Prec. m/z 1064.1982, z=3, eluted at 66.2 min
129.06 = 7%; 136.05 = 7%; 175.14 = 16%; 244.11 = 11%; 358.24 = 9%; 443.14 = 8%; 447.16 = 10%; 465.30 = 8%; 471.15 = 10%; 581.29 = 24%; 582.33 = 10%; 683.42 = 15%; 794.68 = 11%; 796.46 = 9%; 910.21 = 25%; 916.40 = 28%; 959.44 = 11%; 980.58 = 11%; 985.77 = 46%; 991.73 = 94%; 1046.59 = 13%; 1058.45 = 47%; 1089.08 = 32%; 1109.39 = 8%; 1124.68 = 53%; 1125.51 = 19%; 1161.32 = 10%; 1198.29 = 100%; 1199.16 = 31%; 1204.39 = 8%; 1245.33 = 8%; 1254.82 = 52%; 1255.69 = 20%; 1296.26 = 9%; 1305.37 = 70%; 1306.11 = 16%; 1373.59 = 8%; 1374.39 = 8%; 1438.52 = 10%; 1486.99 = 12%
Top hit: FAPEHTIFASNTSSLPITDIANSTTRQDR
Reliability: probable
PTMs: none | Precursor mass error: +1.2 ppm | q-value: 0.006 | Protein's organism: Xenopus laevis | Neutral mass: 3189.573 Da | Residues whose order the peaks leave open: F1-A2, S10-L15, P16-D19, I20-D28
Labelled peaks: 175.14 [y1], 581.29 [y10++], 683.42 [b6], 794.68 [y14++], 796.46 [b7], 916.40 [y25+++], 959.44 [y8-H2O or y26+++], 991.73 [y27+++], 1058.45 [precursor-H2O+++], 1089.08 [y20++], 1124.68 [y21++], 1161.32 [y10], 1198.29 [y22++], 1254.82 [y23++], 1296.26 [y24-H2O++], 1305.37 [y24++], 1373.59 [y25++], 1438.52 [y26++], 1486.99 [y27++]

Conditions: The origin of the sample is Xenopus laevis. Experimental condition: material: egg extract; extract: biotinylated H3.3 N-terminal tail peptide pull-down, streptavidin beads. Peptides were generated by digestion with trypsin. Mass spectrometer Orbitrap Fusion, fragmentation HCD. Fragments were measured at unit resolution, so match them within 0.5 m/z.